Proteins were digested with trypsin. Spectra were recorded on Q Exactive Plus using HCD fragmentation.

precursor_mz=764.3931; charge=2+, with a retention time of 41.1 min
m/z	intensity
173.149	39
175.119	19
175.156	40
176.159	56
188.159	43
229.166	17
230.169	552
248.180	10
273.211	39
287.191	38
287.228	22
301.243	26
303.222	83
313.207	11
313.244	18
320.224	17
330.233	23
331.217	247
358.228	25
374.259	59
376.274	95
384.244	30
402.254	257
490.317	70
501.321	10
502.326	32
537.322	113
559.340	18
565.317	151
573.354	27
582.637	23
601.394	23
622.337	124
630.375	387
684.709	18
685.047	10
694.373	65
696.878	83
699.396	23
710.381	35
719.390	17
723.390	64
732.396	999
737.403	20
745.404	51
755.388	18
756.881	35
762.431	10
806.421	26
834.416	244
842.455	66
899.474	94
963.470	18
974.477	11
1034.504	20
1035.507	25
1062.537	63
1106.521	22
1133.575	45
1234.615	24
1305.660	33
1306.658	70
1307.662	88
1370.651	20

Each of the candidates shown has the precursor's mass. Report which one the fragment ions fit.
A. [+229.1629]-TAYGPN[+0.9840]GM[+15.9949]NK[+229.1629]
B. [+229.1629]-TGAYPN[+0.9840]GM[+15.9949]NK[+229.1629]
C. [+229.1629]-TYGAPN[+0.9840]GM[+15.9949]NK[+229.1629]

Option: A; peptide: [+229.1629]-TAYGPN[+0.9840]GM[+15.9949]NK[+229.1629]. The counts of b and y ions that match are 10 for A, 7 for B and 8 for C.

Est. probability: 99%
Peak assignments:
230.169 whole tag
303.222 a(1)
331.217 b(1)
374.259 a(2)
376.274 y(1)
384.244 b(2)-H2O
402.254 b(2)
490.317 y(2)
537.322 a(3)
565.317 b(3)
573.354 y(3)-CH4SO
622.337 b(4)
630.375 y(4)-CH4SO
694.373 y(4)
719.390 b(5)
732.396 parent-CH4SO^2+
745.404 y(5)-CH4SO
755.388 parent-H2O^2+
806.421 a(6)
834.416 b(6)
842.455 y(6)-CH4SO
899.474 y(7)-CH4SO
963.470 y(7)
974.477 b(8)-CH4SO
1062.537 y(8)-CH4SO
1133.575 y(9)-CH4SO